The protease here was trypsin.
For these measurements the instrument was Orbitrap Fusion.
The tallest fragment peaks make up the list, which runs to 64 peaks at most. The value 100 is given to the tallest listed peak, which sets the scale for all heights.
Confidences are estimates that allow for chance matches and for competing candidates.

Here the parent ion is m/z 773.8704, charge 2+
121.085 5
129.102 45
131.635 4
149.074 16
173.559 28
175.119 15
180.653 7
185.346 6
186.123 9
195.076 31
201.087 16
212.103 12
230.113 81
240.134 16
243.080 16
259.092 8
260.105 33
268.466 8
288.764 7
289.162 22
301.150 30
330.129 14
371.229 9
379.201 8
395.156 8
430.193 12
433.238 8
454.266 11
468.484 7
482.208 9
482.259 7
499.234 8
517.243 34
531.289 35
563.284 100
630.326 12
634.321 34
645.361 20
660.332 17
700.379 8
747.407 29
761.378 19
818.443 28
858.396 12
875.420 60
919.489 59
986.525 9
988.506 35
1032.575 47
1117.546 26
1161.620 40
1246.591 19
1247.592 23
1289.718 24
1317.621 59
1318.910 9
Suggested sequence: TQAEEINTELENR
Probability: 0.99
Error: -0.5 ppm
Share of listed intensity explained: 39%
Cleavages seen: 10 of 12
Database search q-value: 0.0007
Observed mass: 1545.726 Da
Residues whose order the peaks leave open: T1-Q2, L10-E11
Explained peaks:
121.085 5 ?
129.102 45 ?
131.635 4 ?
149.074 16 ?
173.559 28 ?
175.119 15 y1
180.653 7 ?
185.346 6 ?
186.123 9 ?
195.076 31 ?
201.087 16 ?
212.103 12 b2-H2O
230.113 81 b2
240.134 16 ?
243.080 16 ?
259.092 8 ?
260.105 33 ?
268.466 8 ?
288.764 7 ?
289.162 22 y2
301.150 30 b3
330.129 14 internal AEE
371.229 9 ?
379.201 8 ?
395.156 8 ?
430.193 12 b4
433.238 8 ?
454.266 11 ?
468.484 7 ?
482.208 9 ?
482.259 7 ?
499.234 8 ?
517.243 34 ?
531.289 35 y4
563.284 100 ?
630.326 12 ?
634.321 34 ?
645.361 20 ?
660.332 17 y5
700.379 8 ?
747.407 29 ?
761.378 19 y6
818.443 28 ?
858.396 12 y7-NH3
875.420 60 y7
919.489 59 ?
986.525 9 ?
988.506 35 y8
1032.575 47 ?
1117.546 26 y9
1161.620 40 ?
1246.591 19 y10
1247.592 23 y10 isotope
1289.718 24 ?
1317.621 59 y11
1318.910 9 ?